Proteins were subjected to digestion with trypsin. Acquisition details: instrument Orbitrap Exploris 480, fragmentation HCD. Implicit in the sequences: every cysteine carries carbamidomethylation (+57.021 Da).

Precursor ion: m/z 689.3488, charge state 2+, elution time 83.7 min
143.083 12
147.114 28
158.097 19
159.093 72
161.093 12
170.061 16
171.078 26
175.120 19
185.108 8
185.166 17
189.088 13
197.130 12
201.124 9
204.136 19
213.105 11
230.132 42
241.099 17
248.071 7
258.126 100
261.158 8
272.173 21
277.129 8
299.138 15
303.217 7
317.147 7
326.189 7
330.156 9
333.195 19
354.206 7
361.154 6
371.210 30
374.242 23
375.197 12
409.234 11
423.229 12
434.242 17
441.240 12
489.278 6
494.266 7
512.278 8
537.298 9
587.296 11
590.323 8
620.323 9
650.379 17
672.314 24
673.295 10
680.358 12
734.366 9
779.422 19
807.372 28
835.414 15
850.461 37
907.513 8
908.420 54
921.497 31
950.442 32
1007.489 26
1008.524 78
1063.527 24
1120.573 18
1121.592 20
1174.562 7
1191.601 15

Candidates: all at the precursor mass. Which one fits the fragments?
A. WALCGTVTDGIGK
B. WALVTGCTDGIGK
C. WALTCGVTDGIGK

The answer is WALVTGCTDGIGK, option B. Matched b and y ions stand at 10 for A, 12 for B and 10 for C.

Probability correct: 0.99
Peak assignments: 147.114 y1, 159.093 immonium W, 204.136 y2, 230.132 a2, 258.126 b2, 371.210 b3, 374.242 y4, 590.323 y6, 807.372 y8, 908.420 y9, 1007.489 y10, 1120.573 y11, 1174.562 b11, 1191.601 y12